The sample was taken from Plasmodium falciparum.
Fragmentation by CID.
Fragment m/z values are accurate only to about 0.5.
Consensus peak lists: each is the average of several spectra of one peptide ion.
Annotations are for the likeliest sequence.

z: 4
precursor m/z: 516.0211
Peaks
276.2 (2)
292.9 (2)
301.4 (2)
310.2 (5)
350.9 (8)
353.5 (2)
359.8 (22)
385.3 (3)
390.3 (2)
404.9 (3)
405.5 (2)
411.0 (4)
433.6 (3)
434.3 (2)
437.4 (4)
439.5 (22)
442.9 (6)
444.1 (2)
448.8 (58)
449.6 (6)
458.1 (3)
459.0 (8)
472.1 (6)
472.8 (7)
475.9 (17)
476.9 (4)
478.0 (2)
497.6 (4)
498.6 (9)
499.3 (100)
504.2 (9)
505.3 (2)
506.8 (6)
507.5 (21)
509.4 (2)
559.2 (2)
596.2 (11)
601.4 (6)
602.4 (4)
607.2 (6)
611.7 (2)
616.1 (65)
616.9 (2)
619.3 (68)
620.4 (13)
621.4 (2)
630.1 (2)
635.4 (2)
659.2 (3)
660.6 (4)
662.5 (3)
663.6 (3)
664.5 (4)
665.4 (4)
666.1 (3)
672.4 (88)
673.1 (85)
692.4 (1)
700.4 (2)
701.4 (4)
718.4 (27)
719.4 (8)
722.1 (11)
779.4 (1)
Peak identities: y6(2+) (359.8), b12(3+) (448.8), y4 (504.2), y4 iso1 (505.3), b16(3+) (596.2), b11(2+) (616.1), y5 (619.3), y5 iso1 (620.4), b12(2+) (672.4), y6-H2O (700.4), y6 (718.4), y6 iso1 (719.4), b13(2+) (722.1)
Leading candidate: LVHAHFPINSNIVDNNTR, 99%
Modified residues: none
Molecular formula: C90H141N29O27
Calculated mass: 2060.0552 Da
Share of listed intensity explained: 49%
Order not fixed by the main ion series: L1-N11, T17-R18